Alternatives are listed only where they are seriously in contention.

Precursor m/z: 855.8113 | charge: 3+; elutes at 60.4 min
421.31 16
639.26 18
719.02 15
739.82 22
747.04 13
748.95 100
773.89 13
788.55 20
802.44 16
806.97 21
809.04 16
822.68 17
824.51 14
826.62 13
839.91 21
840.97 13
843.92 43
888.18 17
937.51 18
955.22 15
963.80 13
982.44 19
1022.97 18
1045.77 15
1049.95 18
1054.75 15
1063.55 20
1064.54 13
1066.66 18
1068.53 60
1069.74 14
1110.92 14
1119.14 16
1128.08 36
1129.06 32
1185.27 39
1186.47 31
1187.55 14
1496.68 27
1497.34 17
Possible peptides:
* LKLGEIVTTIPTIGFNVETVEYK selected as M+1 (prob. 0.80)
Observed mass: 2564.412 Da (M+1 peak)
Interpreted peaks: 639.26 = y5; 1496.68 = y13; 748.95 = y13 2+; 1068.53 = b10; 719.02 = b14 2+; 963.80 = b18 2+; 1063.55 = b20 2+; 1128.08 = b21 2+; 739.82 = y13-H2O 2+; 937.51 = b9-H2O; 1119.14 = b21-H2O 2+

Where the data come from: The sample comes from Mus musculus. Experimental condition: run type: fraction series; material: testis; extract: phosphopeptides, SCX-IMAC enrichment; fraction: 10. Proteins were proteolysed with trypsin. MS2 spectra: CID, acquired on LTQ Orbitrap. Fragment tolerance: 0.5 m/z.